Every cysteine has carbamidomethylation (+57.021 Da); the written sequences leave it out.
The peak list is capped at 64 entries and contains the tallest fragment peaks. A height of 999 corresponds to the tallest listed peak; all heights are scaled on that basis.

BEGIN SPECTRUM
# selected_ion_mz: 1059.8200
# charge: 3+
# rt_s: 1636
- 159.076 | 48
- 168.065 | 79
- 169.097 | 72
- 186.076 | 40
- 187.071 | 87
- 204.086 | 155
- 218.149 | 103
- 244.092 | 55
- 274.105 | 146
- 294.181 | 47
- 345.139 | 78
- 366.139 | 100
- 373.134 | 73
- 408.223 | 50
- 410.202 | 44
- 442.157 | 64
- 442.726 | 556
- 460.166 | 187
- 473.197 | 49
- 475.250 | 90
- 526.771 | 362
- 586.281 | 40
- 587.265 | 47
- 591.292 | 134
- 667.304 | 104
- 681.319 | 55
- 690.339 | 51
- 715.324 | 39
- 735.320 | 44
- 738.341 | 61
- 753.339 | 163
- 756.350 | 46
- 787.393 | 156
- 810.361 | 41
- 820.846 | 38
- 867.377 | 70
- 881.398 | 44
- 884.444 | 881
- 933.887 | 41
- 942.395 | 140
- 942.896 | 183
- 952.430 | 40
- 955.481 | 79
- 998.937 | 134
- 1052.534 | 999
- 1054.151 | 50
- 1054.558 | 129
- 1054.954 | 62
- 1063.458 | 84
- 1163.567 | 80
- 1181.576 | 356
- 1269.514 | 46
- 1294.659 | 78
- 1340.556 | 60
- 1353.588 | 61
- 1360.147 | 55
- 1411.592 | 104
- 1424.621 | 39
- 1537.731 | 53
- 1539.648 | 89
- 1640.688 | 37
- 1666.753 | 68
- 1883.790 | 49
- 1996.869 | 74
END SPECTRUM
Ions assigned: 1052.53: y11, 884.44: y9, 442.73: y9^2, 526.77: y11^2, 1181.58: y12, 460.17: b5, 753.34: b8, 787.39: y8, 274.11: int GES, 591.29: y12^2, 1411.59: b15, 218.15: y2, 475.25: y5, 1539.65: b17, 187.07: b2, 1163.57: y12-H2O, 955.48: y10, 345.14: a4, 1294.66: y13, 1996.87: b22, 373.13: b4, 169.10: int PA, 867.38: b9, 442.16: b5-H2O, 1340.56: b14, 244.09: b3, 1537.73: y16, 690.34: y7, 1054.15: precursor-NH3^3, 408.22: int PPVN, 1883.79: b21, 159.08: a2, 294.18: int PPV, 1269.51: b13, 410.20: int PPSQ, 586.28: y6-NH3, 1640.69: b18
Peptide: GEGESPPVNGTDEAAGATGDAIEPAPPSQGAEAK
Confidence: almost certain
Other candidates: none found
Mods: none
Chemical formula: C131H205N37O55
Theoretical neutral mass: 3176.4382 Da
Error: -0.0 ppm
Matched intensity: 74%
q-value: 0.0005
Observed mass: 3176.438 Da

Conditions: Proteins were proteolysed with trypsin. Fragmentation technique: HCD.